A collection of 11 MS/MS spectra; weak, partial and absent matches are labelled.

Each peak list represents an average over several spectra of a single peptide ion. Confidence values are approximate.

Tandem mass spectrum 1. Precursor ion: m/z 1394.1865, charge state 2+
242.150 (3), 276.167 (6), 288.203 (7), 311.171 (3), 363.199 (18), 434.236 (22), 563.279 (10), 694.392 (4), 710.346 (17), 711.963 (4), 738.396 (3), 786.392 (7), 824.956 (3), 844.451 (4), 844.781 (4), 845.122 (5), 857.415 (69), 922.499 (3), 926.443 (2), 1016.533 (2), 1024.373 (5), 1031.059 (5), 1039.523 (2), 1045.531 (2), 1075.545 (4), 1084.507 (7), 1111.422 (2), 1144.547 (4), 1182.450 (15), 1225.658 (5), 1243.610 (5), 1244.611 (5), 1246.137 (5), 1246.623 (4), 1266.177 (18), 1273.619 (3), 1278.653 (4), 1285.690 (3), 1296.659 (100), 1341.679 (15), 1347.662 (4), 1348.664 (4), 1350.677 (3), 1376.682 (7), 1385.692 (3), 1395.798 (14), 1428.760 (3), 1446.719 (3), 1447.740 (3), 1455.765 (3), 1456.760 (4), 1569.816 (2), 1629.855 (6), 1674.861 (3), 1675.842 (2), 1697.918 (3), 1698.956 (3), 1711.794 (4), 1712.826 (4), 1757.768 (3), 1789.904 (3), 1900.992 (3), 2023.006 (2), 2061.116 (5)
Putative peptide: LQMQQLQQN[+0.9840]N[+0.9840]IVYFDLDKYDIR
Estimated probability: 0.90
Modified residues: deamidation on N9 and deamidation on N10
Chemical formula: C124H191N31O40S
Share of listed intensity explained: 12%
Stretches of unproven order: L1-Q2, M3-Q8, N10-I11, Y13-D15, L16-D17, K18-D20, I21-R22
Fragment assignments: 242.150 -> b2+, 288.203 -> y2+, 694.392 -> y5+, 922.499 -> y7+, 1273.619 -> y20++, 1341.679 -> b11+, 1347.662 -> y10+, 1348.664 -> y10+ isotope, 1385.692 -> p-NH3++, 1446.719 -> y11+, 1447.740 -> y11+ isotope, 1674.861 -> y13+, 1675.842 -> y13+ isotope, 1789.904 -> y14+

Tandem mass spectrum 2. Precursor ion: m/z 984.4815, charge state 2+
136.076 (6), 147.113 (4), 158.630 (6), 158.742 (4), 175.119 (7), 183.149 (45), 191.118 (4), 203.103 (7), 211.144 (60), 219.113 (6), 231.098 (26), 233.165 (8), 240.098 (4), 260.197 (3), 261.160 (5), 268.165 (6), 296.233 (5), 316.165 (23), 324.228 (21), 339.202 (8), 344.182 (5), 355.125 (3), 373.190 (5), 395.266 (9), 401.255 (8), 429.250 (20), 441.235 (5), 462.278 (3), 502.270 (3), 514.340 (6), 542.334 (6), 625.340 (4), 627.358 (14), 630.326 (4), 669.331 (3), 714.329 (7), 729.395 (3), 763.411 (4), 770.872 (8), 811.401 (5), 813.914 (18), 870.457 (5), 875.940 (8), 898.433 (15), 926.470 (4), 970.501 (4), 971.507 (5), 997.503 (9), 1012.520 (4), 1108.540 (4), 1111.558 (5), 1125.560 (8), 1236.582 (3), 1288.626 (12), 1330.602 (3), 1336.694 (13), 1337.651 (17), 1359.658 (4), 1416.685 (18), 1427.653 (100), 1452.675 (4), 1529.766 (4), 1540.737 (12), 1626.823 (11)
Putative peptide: LTYAGNLESLAEISDSER
Estimated probability: 0.60
Fragment assignments: 136.076 -> imm. Y, 175.119 -> y1+, 373.190 -> y3-H2O+, 1330.602 -> y12-H2O+

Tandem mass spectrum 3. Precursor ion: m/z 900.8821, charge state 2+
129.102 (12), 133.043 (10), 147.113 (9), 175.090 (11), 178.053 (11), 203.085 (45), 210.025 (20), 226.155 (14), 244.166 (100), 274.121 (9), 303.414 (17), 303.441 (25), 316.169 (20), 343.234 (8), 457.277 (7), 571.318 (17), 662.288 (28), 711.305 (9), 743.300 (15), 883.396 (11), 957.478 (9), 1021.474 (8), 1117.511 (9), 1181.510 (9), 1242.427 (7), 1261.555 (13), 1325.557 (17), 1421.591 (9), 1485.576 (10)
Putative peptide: MAIC[+57.0215]GSC[+57.0215]GM[+15.9949]M[+15.9949]VNNVPK
Estimated probability: 0.99
Modified residues: carbamidomethylation on C4, carbamidomethylation on C7, oxidation on M9 and oxidation on M10
Chemical formula: C70H121N21O24S5
Share of listed intensity explained: 76%
Stretches of unproven order: M1-A2, G5-S6, G8-V11
Fragment assignments: 129.102 -> y1-H2O+, 133.043 -> imm. C(cam), 147.113 -> y1+, 175.090 -> a2+, 203.085 -> b2+, 226.155 -> y2-H2O+, 244.166 -> y2+, 274.121 -> internal IC[+57.0215], 316.169 -> b3+, 343.234 -> y3+, 457.277 -> y4+, 571.318 -> y5+, 711.305 -> y13-CH4SO++, 743.300 -> y13++, 957.478 -> y9-CH4SO+, 1021.474 -> y9+, 1117.511 -> y10-CH4SO+, 1181.510 -> y10+, 1261.555 -> y12-CH4SO+, 1325.557 -> y12+, 1421.591 -> y13-CH4SO+, 1485.576 -> y13+

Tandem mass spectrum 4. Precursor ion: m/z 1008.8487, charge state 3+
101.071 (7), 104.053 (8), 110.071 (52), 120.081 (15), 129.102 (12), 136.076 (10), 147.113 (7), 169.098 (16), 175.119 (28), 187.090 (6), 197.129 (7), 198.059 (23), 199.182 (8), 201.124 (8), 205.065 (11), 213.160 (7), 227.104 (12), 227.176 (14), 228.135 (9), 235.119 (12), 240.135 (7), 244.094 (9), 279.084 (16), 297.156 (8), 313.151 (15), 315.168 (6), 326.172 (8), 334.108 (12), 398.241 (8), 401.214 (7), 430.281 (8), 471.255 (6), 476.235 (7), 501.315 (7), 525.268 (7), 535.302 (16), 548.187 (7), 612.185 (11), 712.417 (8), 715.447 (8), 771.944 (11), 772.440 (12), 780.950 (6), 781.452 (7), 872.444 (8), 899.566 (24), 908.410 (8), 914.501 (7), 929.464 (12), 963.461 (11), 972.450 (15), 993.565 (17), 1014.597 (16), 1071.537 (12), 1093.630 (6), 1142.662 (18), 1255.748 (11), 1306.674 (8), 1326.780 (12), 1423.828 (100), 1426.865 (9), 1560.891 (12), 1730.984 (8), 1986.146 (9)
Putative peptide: MM[+15.9949]M[+15.9949]GEVQSLPSAGLHPALQDALTLALAAR
Estimated probability: 0.60
Could also be: M[+15.9949]MM[+15.9949]GEVQSLPSAGLHPALQDALTLALAAR (prob. 0.40)
The doubt is over which residue is modified.
Fragment assignments (first sequence): 101.071 -> imm. Q, 104.053 -> imm. M, 110.071 -> imm. H, 169.098 -> internal PA, 175.119 -> y1+, 201.124 -> internal SL, 205.065 -> internal M[+15.9949]G, 228.135 -> internal VQ, 235.119 -> internal HP, 244.094 -> internal QD, 279.084 -> b2+, 297.156 -> internal VQS-H2O, 313.151 -> internal PSAG, 315.168 -> internal VQS, 334.108 -> internal M[+15.9949]GE, 430.281 -> y4+, 501.315 -> y5+, 525.268 -> internal PALQD, 548.187 -> b5-CH4SO+, 612.185 -> b5+, 712.417 -> y14++, 715.447 -> y7+, 771.944 -> y15-H2O++, 772.440 -> y15-NH3++, 780.950 -> y15++, 781.452 -> y15++ isotope, 899.566 -> y9+, 993.565 -> y20++, 1014.597 -> y10+, 1093.630 -> y22++, 1142.662 -> y11+, 1255.748 -> y12+, 1326.780 -> y13+, 1423.828 -> y14+, 1560.891 -> y15+, 1730.984 -> y17+, 1986.146 -> y20+

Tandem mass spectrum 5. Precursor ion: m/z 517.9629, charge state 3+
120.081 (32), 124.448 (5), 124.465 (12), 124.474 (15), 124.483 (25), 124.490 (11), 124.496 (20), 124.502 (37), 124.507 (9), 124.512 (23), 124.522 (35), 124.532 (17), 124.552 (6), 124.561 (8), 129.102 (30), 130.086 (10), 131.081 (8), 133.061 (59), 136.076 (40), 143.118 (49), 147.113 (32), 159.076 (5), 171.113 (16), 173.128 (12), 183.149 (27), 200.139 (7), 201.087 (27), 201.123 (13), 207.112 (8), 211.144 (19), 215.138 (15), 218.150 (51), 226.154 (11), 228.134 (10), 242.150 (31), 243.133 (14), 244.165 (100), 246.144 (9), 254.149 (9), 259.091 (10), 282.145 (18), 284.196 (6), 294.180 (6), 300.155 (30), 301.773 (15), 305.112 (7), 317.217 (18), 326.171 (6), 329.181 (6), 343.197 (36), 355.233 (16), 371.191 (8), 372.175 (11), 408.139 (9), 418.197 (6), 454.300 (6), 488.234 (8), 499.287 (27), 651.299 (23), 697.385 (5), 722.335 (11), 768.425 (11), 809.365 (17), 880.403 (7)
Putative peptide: LQLVENALTVQPLN
Estimated probability: 0.99
Modified residues: none
Chemical formula: C69H118N18O22
Share of listed intensity explained: 16%
Stretches of unproven order: L1-Q2, E5-N6, L8-Q11
Fragment assignments: 133.061 -> y1+, 228.134 -> y2-H2O+, 242.150 -> b2+, 246.144 -> y2+, 326.171 -> y3-NH3+, 343.197 -> y3+, 355.233 -> b3+, 454.300 -> b4+, 697.385 -> b6+, 768.425 -> b7+

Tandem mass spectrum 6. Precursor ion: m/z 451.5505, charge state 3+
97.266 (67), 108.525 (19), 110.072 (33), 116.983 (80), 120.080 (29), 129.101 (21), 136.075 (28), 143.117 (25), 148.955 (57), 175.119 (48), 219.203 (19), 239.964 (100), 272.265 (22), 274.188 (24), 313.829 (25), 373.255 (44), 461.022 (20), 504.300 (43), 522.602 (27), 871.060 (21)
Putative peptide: MEMLSGAEMVVR
Estimated probability: 0.90
Modified residues: none
Chemical formula: C55H97N15O18S3
Share of listed intensity explained: 21%
Stretches of unproven order: M1-E8
Fragment assignments: 175.119 -> y1+, 274.188 -> y2+, 373.255 -> y3+, 504.300 -> y4+

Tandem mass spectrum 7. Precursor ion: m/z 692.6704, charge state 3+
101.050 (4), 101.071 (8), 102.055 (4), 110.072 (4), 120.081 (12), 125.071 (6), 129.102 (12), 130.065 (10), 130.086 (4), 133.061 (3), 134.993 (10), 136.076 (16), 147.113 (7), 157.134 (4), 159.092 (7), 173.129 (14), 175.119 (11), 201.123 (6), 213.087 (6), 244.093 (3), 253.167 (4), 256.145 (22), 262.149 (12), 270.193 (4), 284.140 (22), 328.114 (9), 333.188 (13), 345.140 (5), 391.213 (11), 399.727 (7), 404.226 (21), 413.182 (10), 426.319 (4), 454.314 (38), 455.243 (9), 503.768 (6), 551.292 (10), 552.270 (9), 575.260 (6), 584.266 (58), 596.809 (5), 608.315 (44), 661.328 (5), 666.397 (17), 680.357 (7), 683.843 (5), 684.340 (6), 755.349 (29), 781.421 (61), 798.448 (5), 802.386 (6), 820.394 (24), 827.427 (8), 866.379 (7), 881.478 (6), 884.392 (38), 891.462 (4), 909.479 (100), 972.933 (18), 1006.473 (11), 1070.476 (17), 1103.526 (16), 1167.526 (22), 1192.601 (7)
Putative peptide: LRLAPDDQPWEM[+15.9949]GFAASR
Estimated probability: 0.99
Modified residues: oxidation on M12
Chemical formula: C91H138N26O28S
Share of listed intensity explained: 81%
Stretches of unproven order: L1-R2, L3-A4, P5-D6
Fragment assignments: 101.071 -> imm. Q, 102.055 -> imm. E, 120.081 -> imm. F, 159.092 -> imm. W, 175.119 -> y1+, 213.087 -> internal PD, 244.093 -> internal DQ, 253.167 -> b2-NH3+, 256.145 -> internal PW-CO, 262.149 -> y2+, 270.193 -> b2+, 284.140 -> internal PW, 328.114 -> internal PDD, 333.188 -> y3+, 391.213 -> b7++, 404.226 -> y4+, 413.182 -> internal PWE, 426.319 -> a4+, 454.314 -> b4+, 455.243 -> b8++, 503.768 -> b9++, 551.292 -> y5+, 552.270 -> y10-CH4SO++, 575.260 -> y10-H2O++, 584.266 -> y10++, 596.809 -> b10++, 608.315 -> y6+, 661.328 -> b11++, 666.397 -> b6+, 755.349 -> y7+, 781.421 -> b7+, 820.394 -> y8-CH4SO+, 866.379 -> y8-H2O+, 881.478 -> a8+, 884.392 -> y8+, 891.462 -> b8-H2O+, 909.479 -> b8+, 1006.473 -> y9-CH4SO+, 1070.476 -> y9+, 1103.526 -> y10-CH4SO+, 1167.526 -> y10+, 1192.601 -> b10+

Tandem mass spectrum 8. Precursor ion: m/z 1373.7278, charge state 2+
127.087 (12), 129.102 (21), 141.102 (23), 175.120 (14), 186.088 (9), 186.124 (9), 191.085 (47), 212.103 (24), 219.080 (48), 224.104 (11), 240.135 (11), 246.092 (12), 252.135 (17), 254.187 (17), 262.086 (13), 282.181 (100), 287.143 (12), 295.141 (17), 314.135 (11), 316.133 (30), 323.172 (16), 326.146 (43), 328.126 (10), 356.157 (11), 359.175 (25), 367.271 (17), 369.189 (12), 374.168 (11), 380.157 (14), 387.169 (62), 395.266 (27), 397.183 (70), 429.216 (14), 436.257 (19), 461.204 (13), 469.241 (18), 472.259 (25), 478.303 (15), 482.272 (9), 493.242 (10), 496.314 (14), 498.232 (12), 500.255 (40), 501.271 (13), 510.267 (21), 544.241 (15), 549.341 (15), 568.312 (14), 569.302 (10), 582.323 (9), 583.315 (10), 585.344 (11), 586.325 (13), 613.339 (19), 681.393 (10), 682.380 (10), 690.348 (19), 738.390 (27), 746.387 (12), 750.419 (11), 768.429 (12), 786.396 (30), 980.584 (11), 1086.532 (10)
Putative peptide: M[+15.9949]APALLTGNTIVIKPSEFTPNNAIAF
Estimated probability: 0.60
Fragment assignments: 191.085 -> a2+, 219.080 -> b2+, 240.135 -> internal APA, 252.135 -> b3-CH4SO+, 282.181 -> internal PAL, 314.135 -> internal PSE, 316.133 -> b3+, 323.172 -> b4-CH4SO+, 326.146 -> internal PNN, 359.175 -> a4+, 374.168 -> internal TGNT, 387.169 -> b4+, 395.266 -> internal PALL, 397.183 -> internal PNNA, 436.257 -> b5-CH4SO+, 461.204 -> internal PSEF, 472.259 -> a5+, 496.314 -> internal PALLT, 500.255 -> b5+, 510.267 -> internal PNNAI, 549.341 -> b6-CH4SO+, 585.344 -> a6+, 613.339 -> b6+, 746.387 -> y7+

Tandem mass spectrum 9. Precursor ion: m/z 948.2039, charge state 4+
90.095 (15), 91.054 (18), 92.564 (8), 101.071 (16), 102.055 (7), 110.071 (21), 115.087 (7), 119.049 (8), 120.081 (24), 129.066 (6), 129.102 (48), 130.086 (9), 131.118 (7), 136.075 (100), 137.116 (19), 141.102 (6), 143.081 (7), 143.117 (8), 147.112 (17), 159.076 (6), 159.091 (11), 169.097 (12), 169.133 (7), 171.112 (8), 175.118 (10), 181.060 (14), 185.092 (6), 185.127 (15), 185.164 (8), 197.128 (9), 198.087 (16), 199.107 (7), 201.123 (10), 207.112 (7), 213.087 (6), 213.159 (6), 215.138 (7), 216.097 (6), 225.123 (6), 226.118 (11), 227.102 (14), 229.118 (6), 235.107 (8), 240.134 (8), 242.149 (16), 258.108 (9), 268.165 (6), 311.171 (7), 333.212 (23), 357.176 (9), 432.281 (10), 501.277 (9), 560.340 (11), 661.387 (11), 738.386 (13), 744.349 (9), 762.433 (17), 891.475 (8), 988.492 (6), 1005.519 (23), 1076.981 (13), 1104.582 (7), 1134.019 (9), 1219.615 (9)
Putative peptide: LQDSKGN[+0.9840]DTDTYALKDTNGNLYAADVNETTGAVSVK
Estimated probability: 0.50
Could also be: LQDSKGNDTDTYALKDTN[+0.9840]GNLYAADVNETTGAVSVK (prob. 0.30); LQDSKGNDTDTYALKDTNGN[+0.9840]LYAADVNETTGAVSVK (prob. 0.05)
The doubt is over which residue is modified.
Fragment assignments (first sequence): 101.071 -> imm. Q, 102.055 -> imm. E, 129.102 -> y1-H2O+, 130.086 -> y1-NH3+, 136.075 -> imm. Y, 147.112 -> y1+, 225.123 -> b2-NH3+, 242.149 -> b2+, 258.108 -> internal AAD, 333.212 -> y3+, 357.176 -> b3+, 432.281 -> y4+, 560.340 -> y6+, 661.387 -> y7+, 744.349 -> b7+, 762.433 -> y8+, 891.475 -> y9+, 988.492 -> y10-NH3+, 1005.519 -> y10+, 1076.981 -> b20++, 1104.582 -> y11+, 1219.615 -> y12+

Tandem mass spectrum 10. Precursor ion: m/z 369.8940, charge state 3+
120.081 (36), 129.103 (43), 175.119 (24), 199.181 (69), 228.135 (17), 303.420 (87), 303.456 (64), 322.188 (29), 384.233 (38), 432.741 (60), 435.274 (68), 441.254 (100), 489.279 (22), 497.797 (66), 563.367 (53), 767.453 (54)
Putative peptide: LLNGFKLFR
Estimated probability: 0.99
Modified residues: none
Chemical formula: C54H86N14O11
Share of listed intensity explained: 77%
Stretches of unproven order: G4-F5
Fragment assignments: 120.081 -> imm. F, 175.119 -> y1+, 199.181 -> a2+, 228.135 -> internal LN, 322.188 -> y2+, 384.233 -> y6++, 432.741 -> y7-NH3++, 435.274 -> y3+, 441.254 -> y7++, 489.279 -> y8-NH3++, 497.797 -> y8++, 563.367 -> y4+, 767.453 -> y6+

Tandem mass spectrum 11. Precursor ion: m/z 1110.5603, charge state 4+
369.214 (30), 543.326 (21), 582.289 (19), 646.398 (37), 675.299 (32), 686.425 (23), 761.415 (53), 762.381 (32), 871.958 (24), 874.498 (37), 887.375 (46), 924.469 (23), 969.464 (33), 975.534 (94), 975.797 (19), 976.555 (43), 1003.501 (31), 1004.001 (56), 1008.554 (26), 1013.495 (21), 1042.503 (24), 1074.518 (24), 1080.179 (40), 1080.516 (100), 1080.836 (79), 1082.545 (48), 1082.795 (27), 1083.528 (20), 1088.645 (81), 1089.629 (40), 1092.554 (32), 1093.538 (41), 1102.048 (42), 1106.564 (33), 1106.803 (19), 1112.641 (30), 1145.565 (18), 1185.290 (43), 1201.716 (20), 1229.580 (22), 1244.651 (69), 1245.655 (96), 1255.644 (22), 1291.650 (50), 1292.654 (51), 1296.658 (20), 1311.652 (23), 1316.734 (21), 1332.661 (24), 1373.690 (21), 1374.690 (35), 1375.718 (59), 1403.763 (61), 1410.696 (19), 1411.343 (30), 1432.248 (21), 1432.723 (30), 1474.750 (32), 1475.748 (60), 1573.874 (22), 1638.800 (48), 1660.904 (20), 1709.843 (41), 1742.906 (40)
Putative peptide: LPYGDEPDPITHLQTVAPHHAYYYSGISDILTLDETIKR
Estimated probability: 0.90
Modified residues: none
Chemical formula: C202H304N50O63
Share of listed intensity explained: 38%
Stretches of unproven order: L1-E6, P7-D8, P9-Q14, T15-A17, P18-A21, G26-I27, E35-R39
Fragment assignments: 369.214 -> internal TVAP, 646.398 -> y5+, 675.299 -> b6+, 761.415 -> y6+, 874.498 -> y7+, 887.375 -> b8+, 924.469 -> b17++, 975.534 -> y8+, 1080.179 -> b29+++, 1080.516 -> b29+++ isotope, 1080.836 -> b29+++ 2nd isotope, 1088.645 -> y9+, 1102.048 -> y19-H2O++, 1145.565 -> b21++, 1201.716 -> y10+, 1255.644 -> y33+++, 1296.658 -> y22++, 1316.734 -> y11+, 1403.763 -> y12+, 1432.248 -> y25++, 1573.874 -> y14+, 1660.904 -> y15+

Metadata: Organism: Escherichia coli. Frag. method: HCD.